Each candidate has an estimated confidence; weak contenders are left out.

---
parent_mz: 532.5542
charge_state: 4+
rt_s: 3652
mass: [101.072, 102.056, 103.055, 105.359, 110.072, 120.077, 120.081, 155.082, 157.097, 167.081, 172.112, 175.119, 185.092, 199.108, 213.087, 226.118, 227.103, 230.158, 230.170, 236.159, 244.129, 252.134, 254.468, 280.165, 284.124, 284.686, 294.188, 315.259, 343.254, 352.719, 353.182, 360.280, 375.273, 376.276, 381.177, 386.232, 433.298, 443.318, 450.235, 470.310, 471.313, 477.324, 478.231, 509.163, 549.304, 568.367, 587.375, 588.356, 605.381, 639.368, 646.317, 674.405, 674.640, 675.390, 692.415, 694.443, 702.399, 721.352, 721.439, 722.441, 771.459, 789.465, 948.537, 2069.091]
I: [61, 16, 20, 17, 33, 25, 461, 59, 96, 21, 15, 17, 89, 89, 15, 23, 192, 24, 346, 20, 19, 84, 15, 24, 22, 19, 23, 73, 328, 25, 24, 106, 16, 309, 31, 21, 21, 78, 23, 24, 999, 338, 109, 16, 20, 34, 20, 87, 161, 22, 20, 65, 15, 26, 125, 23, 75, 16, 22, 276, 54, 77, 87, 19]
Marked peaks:
b2: 471.31
immonium F: 120.08
intact tag: 230.17
y2: 477.32
b1: 343.25
y1: 376.28
b5: 722.44
PE internal: 227.10
y3: 605.38
y4: 692.42
PPGPE internal: 478.23
PS-CO internal: 157.10
PE-CO internal: 199.11
PS internal: 185.09
b7: 948.54
y3-NH3: 588.36
PPG internal: 252.13
a2: 443.32
y5: 789.47
a1: 315.26
y4-H2O: 674.41
immonium Q: 101.07
PG internal: 155.08
y5-H2O: 771.46
b3: 568.37
PGPE internal: 381.18
y4-NH3: 675.39
y2-H2O++: 230.16
y3-H2O++: 294.19
a5: 694.44
QP internal: 226.12
GPE internal: 284.12
y5-H2O++: 386.23
PS-H2O internal: 167.08
y3-H2O: 587.38
VSG internal: 244.13
immonium E: 102.06
Best hit: [TMT6plex]-LQPPGPEVSGFPSQTK[TMT6plex] 99%
Formula: C91[13C]8H157N21[15N]2O28; Error: +4.7 ppm; Share of listed intensity explained: 88%; Bond coverage: 10 of 15; Taxon: Mus musculus; Neutral mass: 2126.188 Da; Residues whose order the peaks leave open: P4-G5, P6-E7, V8-F11

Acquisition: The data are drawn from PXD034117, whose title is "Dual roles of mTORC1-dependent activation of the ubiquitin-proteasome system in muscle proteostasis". Biological source: Mus musculus. Sample details: material: skeletal muscle. The digest was prepared with trypsin. Which instrument? Q Exactive HF.